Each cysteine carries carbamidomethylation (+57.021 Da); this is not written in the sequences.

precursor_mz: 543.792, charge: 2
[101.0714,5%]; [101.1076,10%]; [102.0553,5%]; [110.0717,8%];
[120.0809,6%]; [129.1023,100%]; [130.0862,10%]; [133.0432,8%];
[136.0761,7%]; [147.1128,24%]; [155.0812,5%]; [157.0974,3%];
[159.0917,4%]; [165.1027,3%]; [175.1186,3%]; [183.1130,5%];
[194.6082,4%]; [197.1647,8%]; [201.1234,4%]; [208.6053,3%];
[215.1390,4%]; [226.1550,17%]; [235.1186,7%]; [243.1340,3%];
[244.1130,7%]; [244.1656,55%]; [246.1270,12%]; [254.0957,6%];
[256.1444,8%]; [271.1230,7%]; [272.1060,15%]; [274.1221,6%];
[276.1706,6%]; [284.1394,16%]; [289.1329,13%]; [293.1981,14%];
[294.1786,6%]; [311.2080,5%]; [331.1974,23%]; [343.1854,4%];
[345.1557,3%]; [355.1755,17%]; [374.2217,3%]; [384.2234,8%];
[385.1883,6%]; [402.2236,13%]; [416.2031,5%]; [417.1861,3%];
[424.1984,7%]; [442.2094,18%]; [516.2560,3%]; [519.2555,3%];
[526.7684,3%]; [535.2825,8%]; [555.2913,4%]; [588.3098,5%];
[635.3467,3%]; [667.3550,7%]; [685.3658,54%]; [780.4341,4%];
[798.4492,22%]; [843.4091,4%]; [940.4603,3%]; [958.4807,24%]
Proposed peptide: KCLPWASPK
Match probability: 0.99
Modified residues: only the fixed ones
Elemental formula: C50H79N13O12S
Calculated mass: 1085.5692 Da
Source protein: Prothrombin (LOC106561958, A0A1S3KUC3)
Protein positions: 235-243
Species: Salmo salar
Observed mass: 1085.569 Da
Stretches of unproven order: W5-A6
Peak labels: 101.1076 -> a1; 129.1023 -> y1-H2O; 130.0862 -> y1-NH3; 133.0432 -> immonium C(cam); 147.1128 -> y1; 159.0917 -> immonium W; 226.1550 -> y2-H2O; 244.1656 -> y2; 246.1270 -> internal CL-CO; 256.1444 -> internal PW-CO; 271.1230 -> b2-H2O; 272.1060 -> b2-NH3; 274.1221 -> internal CL; 284.1394 -> internal PW; 289.1329 -> b2; 331.1974 -> y3; 343.1854 -> y6²⁺; 345.1557 -> internal WAS; 355.1755 -> internal PWA; 374.2217 -> a3; 384.2234 -> y4-H2O; 385.1883 -> b3-NH3; 442.2094 -> internal PWAS; 535.2825 -> p-NH3²⁺; 588.3098 -> y5; 667.3550 -> y6-H2O; 685.3658 -> y6; 780.4341 -> y7-H2O; 798.4492 -> y7; 843.4091 -> b7; 958.4807 -> y8

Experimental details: Biological source: Salmo salar. Recorded for this sample: material: blood serum. Proteins were subjected to digestion with trypsin. Acquisition details: instrument Q Exactive, fragmentation HCD.